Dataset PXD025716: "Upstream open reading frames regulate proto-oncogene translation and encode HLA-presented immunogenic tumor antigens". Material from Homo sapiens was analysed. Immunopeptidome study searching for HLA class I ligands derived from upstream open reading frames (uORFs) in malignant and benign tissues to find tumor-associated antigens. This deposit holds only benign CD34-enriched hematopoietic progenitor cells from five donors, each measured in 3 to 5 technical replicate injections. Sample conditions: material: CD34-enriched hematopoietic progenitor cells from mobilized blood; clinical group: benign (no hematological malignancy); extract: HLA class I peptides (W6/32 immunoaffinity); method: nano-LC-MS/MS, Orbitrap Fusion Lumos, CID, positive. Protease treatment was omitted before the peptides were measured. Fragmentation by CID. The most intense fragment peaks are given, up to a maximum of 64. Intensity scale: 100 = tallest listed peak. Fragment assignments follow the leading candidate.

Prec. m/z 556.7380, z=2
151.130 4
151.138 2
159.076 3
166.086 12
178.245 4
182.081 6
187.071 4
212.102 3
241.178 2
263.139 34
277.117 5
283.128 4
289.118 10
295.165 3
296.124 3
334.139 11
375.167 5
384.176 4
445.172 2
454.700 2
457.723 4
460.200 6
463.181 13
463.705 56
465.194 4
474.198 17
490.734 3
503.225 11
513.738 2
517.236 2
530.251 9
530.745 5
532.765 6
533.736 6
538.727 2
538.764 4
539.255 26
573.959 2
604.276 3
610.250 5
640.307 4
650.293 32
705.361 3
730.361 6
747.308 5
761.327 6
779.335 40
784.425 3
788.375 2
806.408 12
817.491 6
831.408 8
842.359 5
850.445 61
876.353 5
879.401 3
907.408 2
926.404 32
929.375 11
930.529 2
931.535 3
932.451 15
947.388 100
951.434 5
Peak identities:
m/z 947.388: b8
m/z 463.705: y7++
m/z 779.335: y6
m/z 650.293: y5
m/z 926.404: y7
m/z 474.198: b8++
m/z 463.181: b4
m/z 166.086: y1
m/z 929.375: b8-H2O
m/z 334.139: b3
m/z 503.225: y4
m/z 761.327: y6-H2O
m/z 277.117: internal FE
m/z 747.308: b6
m/z 876.353: b7
m/z 610.250: b5
m/z 187.071: b2
m/z 465.194: b8-H2O++
m/z 159.076: a2
m/z 454.700: y7-H2O++
m/z 445.172: b4-H2O
First choice: DAFEFHEAF (0.99)
Chemical formula: C53H65N11O16
Monoisotopic mass: 1111.4611 Da
Intensity explained: 55%
Bond coverage: 7 of 8
Taxon: Homo sapiens